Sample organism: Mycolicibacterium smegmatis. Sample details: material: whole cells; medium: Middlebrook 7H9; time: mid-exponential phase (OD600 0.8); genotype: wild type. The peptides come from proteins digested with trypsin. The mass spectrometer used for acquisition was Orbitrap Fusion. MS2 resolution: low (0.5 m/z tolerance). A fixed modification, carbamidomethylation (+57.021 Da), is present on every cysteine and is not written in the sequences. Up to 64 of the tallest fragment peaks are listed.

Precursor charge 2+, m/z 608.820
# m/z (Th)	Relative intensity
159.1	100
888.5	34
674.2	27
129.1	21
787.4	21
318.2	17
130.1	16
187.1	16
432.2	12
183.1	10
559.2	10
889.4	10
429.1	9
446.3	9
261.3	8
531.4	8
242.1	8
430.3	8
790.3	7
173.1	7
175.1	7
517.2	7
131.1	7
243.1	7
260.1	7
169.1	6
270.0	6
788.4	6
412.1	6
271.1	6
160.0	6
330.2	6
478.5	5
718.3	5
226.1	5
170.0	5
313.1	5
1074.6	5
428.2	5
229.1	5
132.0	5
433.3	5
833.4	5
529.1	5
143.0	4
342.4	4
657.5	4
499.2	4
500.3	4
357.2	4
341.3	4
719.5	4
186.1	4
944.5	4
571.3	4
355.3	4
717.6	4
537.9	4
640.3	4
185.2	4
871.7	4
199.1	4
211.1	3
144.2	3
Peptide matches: {"AAWTIDLQGNK": 0.99}
Formula: C54H85N15O17; Calculated mass: 1215.6248 Da; Matched intensity: 52%; Bonds covered: 8 of 10; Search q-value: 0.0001; Observed mass: 1215.625 Da; Order taken from the database: N10-K11
Matched peaks: y1-H2O+ at 129.1, b2+ at 143.0, Imm-W at 159.1, y2+ at 261.3, y3+ at 318.2, b4-H2O+ at 412.1, y4-H2O+ at 428.2, y4-NH3+ at 429.1, y4+ at 446.3, y9++ at 537.9, y5+ at 559.2, b6-H2O+ at 640.3, y6+ at 674.2, y7+ at 787.4, y7+ iso1 at 788.4, y8+ at 888.5, y8+ iso1 at 889.4, y9+ at 1074.6